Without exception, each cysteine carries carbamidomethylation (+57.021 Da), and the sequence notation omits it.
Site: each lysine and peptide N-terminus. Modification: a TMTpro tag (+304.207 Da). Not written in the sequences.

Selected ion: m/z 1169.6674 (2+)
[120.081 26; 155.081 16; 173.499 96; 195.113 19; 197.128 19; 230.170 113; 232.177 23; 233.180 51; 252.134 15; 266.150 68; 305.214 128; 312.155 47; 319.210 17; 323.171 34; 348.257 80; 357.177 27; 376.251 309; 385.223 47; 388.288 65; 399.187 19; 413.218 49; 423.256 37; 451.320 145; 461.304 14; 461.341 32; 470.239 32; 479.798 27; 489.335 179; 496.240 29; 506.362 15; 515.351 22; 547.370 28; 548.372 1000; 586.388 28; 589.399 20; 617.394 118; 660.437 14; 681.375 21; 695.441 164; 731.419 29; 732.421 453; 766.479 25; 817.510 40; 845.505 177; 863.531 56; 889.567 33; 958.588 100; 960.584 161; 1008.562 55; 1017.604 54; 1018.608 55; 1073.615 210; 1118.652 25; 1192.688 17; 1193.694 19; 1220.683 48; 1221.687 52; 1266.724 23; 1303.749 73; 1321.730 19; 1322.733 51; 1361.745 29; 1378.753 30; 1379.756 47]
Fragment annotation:
451.320	y1
548.372	y2
695.441	y3
766.479	y4
863.531	y5
960.584	y6
1017.604	y7
1118.652	y8
376.251	b1
489.335	b2
617.394	b3
732.421	b4
845.505	b5
958.588	b6
1073.615	b7
1220.683	b8
1321.730	b9
1378.753	b10
348.257	a1
461.341	a2
589.399	a3
817.510	a5
1192.688	a8
155.081	internal GP
195.113	internal PP
252.134	internal GPP
266.150	internal PPA
323.171	internal GPPA
357.177	internal LQD
413.218	internal PPAF
120.081	imm(F)
305.214	intact tag
1018.608	y7+i
1193.694	a8+i
1221.687	b8+i
1379.756	b10+i
Peptide call: ALQDILDFTGPPAFPK (prob. 99%)
Elemental formula: C98[13C]14H174N20[15N]4O29
Monoisotopic mass: 2337.3230 Da
Mass error: -1.2 ppm
Bond coverage: 15 of 15
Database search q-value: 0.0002
Precursor neutral mass: 2337.320 Da
Order not fixed by the main ion series: none

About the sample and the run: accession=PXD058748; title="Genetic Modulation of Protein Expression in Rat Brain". The sample was obtained from Rattus norvegicus. Recorded for this sample: material: whole brain. Proteins were cut into peptides with trypsin. MS instrument: Orbitrap Fusion | fragmentation: HCD.